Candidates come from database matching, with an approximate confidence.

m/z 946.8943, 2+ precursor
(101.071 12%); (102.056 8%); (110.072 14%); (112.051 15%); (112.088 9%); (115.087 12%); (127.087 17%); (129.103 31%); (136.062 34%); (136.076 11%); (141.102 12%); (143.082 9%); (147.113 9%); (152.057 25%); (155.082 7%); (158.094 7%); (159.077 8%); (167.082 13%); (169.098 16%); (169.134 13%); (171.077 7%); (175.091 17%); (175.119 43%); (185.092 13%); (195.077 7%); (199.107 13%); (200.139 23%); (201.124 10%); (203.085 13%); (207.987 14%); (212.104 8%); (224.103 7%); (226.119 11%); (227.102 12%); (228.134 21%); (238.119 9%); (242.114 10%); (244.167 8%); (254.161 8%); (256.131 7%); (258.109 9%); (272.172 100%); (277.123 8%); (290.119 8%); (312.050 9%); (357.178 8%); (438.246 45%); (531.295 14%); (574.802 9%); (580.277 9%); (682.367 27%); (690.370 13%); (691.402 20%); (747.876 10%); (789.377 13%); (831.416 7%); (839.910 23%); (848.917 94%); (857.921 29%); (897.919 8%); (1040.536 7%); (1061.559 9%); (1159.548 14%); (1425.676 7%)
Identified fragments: -
Possible identities: no reliable match
Precursor neutral mass: 1891.774 Da

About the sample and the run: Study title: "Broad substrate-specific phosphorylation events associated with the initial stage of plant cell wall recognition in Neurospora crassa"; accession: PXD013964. Sampled organism(s): Neurospora crassa. Experimental condition: strain: FGSC 2489; genotype: wild type; medium: Vogel's salts, pre-grown on 2% sucrose; treatment: no carbon; time: 1 hour; extract: IMAC phosphopeptide enrichment. Instrument | Q Exactive.